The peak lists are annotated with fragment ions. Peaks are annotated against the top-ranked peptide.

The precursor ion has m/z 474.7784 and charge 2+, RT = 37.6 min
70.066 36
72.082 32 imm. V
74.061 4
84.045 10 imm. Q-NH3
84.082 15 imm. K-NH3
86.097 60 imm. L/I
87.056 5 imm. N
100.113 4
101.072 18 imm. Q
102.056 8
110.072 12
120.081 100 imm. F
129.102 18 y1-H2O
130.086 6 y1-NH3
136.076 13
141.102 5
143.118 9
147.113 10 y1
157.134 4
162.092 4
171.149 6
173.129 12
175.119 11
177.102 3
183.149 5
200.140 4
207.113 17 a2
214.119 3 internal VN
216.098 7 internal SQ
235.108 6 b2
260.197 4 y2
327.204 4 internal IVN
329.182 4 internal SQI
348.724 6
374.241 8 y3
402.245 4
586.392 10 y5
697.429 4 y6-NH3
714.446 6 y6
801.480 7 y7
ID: FSQIVNLK - very strong
PTMs: none
Elemental formula: C44H73N11O12
Calculated monoisotopic mass: 947.5440 Da
Mass error: -1.9 ppm
Cleavages seen: 6 of 7
From protein: Cleavage and polyadenylation specificity factor subunit 2 (CPSF2, Q9P2I0)
Position in protein: 131-138
Neutral mass: 947.542 Da

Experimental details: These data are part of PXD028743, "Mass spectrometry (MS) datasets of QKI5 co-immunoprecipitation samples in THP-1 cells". The material is from Homo sapiens. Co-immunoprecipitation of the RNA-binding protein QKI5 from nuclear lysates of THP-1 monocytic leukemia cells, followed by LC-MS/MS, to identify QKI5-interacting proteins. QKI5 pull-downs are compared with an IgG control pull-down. Recorded for this sample: strain: THP-1; material: nuclear lysate; treatment: anti-QKI5 immunoprecipitation. The digestion used trypsin. Acquired on Q Exactive with HCD.